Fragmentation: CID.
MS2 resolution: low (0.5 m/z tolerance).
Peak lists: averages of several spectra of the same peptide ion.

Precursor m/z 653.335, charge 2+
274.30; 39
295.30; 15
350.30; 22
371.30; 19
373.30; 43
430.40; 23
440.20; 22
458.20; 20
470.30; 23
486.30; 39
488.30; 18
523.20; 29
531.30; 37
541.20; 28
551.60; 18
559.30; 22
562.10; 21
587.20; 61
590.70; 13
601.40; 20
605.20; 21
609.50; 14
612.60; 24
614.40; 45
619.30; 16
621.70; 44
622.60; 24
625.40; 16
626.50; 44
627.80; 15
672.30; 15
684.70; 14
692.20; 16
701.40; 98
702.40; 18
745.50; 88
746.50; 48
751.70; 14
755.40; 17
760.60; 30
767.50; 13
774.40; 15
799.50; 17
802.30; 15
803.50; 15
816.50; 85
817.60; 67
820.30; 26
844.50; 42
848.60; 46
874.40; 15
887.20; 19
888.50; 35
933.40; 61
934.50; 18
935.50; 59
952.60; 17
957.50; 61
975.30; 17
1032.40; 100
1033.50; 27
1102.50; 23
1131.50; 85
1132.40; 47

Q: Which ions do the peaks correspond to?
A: 274.30: y2, 373.30: y3, 486.30: y4, 614.40: y5, 701.40: y6, 848.60: y7, 935.50: y8, 458.20: b5, 605.20: b6, 692.20: b7, 820.30: b8, 933.40: b9, 1032.40: b10, 1131.50: b11, 440.20: b5-H2O, 587.20: b6-H2O, 802.30: b8-H2O, 702.40: y6 isotope, 934.50: b9 isotope, 1033.50: b10 isotope, 1132.40: b11 isotope

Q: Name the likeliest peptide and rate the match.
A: Q(-17.03)AGMSFSQLVVR
Match confidence: confident, 99%
Also possible: none